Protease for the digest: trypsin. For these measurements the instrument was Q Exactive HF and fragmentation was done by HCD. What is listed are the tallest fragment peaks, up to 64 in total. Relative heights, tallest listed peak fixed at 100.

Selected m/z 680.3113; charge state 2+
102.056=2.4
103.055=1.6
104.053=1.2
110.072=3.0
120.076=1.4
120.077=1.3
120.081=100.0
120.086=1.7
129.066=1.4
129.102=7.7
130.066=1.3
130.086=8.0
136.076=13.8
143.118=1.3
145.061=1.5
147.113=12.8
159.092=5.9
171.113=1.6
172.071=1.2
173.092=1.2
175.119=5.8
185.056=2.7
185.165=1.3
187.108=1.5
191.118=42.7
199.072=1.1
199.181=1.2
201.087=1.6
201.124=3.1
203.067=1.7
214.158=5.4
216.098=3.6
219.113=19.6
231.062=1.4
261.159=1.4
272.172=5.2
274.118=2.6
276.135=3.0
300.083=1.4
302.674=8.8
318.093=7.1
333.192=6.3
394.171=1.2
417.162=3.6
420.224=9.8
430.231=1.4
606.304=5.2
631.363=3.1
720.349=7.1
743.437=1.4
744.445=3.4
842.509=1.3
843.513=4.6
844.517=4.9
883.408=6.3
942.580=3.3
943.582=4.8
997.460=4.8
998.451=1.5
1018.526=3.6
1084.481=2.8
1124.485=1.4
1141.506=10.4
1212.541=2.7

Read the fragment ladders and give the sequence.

The precursor, m/z 680.3113 with charge state 2+, has neutral mass 1358.608 Da.

y ladder (C-terminus first), start = water + proton (19.018):
y1 147.113: +128.095 = K
y2 333.192: +186.079 = W
y3 420.224: +87.032 = S
y4 606.304: +186.080 = W
y5 720.349: +114.045 = N
y6 883.408: +163.059 = Y
y7 997.460: +114.052 = N
y8 1084.481: +87.021 = S
y9 1141.506: +57.025 = G
y10 1212.541: +71.035 = A
What is left from the last y ion to MH+: 147.07 = F

The b ions, taken from the N-terminus, build up from a proton (1.007):
b2 219.113: +218.106 = a mass that would fit A + F
b3 276.135: +57.022 = G

The assignment is FAGSNYNWSWK, and calculation gives its mass as 1358.604 Da.

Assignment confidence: 0.99
Fragment ions:
| m/z | ion |
|---|---|
| 120.081 | imm. F |
| 129.066 | int. AG |
| 129.102 | y1-H2O |
| 130.086 | y1-NH3 |
| 136.076 | imm. Y |
| 145.061 | int. GS |
| 147.113 | y1 |
| 159.092 | imm. W |
| 191.118 | a2 |
| 216.098 | int. AGS |
| 219.113 | b2 |
| 274.118 | int. WS |
| 276.135 | b3 |
| 333.192 | y2 |
| 420.224 | y3 |
| 606.304 | y4 |
| 720.349 | y5 |
| 883.408 | y6 |
| 997.460 | y7 |
| 1084.481 | y8 |
| 1124.485 | y9-NH3 |
| 1141.506 | y9 |
| 1212.541 | y10 |